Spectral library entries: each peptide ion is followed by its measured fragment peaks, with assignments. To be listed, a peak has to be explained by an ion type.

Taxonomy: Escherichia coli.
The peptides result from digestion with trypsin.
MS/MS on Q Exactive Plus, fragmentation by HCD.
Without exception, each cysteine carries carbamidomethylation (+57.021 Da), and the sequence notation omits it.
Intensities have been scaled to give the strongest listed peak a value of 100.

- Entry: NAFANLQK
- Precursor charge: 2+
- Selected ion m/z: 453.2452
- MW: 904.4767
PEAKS
pic 86.097 intensité 100 immonium L/I
pic 158.092 intensité 59 a2
pic 129.102 intensité 46 y1-H2O
pic 84.081 intensité 31 immonium K-NH3
pic 120.081 intensité 25 immonium F
pic 573.331 intensité 22 y5
pic 186.087 intensité 22 b2
pic 147.113 intensité 18 y1
pic 87.056 intensité 15 a1
pic 84.045 intensité 14 immonium Q-NH3
pic 130.087 intensité 11 y1-NH3
pic 333.155 intensité 10 b3
pic 101.071 intensité 8 immonium Q
pic 502.301 intensité 4 y4
pic 257.162 intensité 4 y2-H2O
pic 446.240 intensité 4 int FANL
pic 258.144 intensité 3 y2-NH3
pic 275.171 intensité 3 y2
pic 720.402 intensité 3 y6
Confidence: 99%

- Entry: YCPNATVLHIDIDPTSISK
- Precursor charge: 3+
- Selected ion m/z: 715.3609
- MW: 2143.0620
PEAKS
pic 910.990 intensité 100 y17 2+
pic 324.101 intensité 79 b2
pic 632.362 intensité 76 y6
pic 975.499 intensité 26 y9
pic 1225.641 intensité 26 y11
pic 296.105 intensité 26 a2
pic 234.145 intensité 22 y2
pic 1088.584 intensité 19 y10
pic 283.140 intensité 18 int PNA
pic 1338.729 intensité 17 y12
pic 212.103 intensité 16 int PN
pic 596.341 intensité 14 int PNATVL
pic 483.254 intensité 11 int PNATV
pic 366.178 intensité 11 int HID
pic 384.190 intensité 10 int PNAT
pic 747.388 intensité 10 y7
pic 860.471 intensité 9 y8
pic 607.664 intensité 9 y17 3+
pic 862.465 intensité 8 y16 2+
pic 901.986 intensité 8 y17-H2O 2+
pic 347.229 intensité 8 y3
pic 805.943 intensité 7 y15 2+ M+1
pic 434.266 intensité 7 y4
pic 805.449 intensité 7 y15 2+
pic 613.331 intensité 6 y11 2+
pic 201.124 intensité 6 int TV
pic 216.135 intensité 5 y2-H2O
pic 173.129 intensité 5 int TV-CO
Confidence: 99%

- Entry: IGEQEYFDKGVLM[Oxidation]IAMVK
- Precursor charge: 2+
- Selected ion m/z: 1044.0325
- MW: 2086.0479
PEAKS
pic 1012.032 intensité 100 p-CH4SO 2+
pic 977.549 intensité 30 y9
pic 246.181 intensité 29 y2
pic 1367.738 intensité 27 y12
pic 821.461 intensité 24 y7
pic 1266.595 intensité 21 b11
pic 1220.665 intensité 20 y11
pic 1303.750 intensité 19 y12-CH4SO
pic 1106.654 intensité 13 y10 M+1
pic 557.260 intensité 13 b5
pic 1530.804 intensité 13 y13
pic 428.214 intensité 12 b4
pic 147.113 intensité 11 y1
pic 1105.649 intensité 11 y10
pic 448.262 intensité 10 y4
pic 982.414 intensité 10 b8
pic 240.098 intensité 10 int EQ-H2O
pic 1379.701 intensité 10 b12
pic 1035.523 intensité 10 p-NH3 2+
pic 1466.808 intensité 10 y13-CH4SO
pic 377.224 intensité 9 y3
pic 315.130 intensité 8 int GEQ
pic 1156.677 intensité 8 y11-CH4SO
pic 708.371 intensité 8 y6
pic 1110.498 intensité 8 b9
pic 720.323 intensité 7 b6
pic 258.107 intensité 7 int EQ
pic 561.343 intensité 7 y5
pic 867.400 intensité 6 b7
Confidence: 90%
Competing matches: IGEQEYFDKGVLMIAM[Oxidation]VK, 5%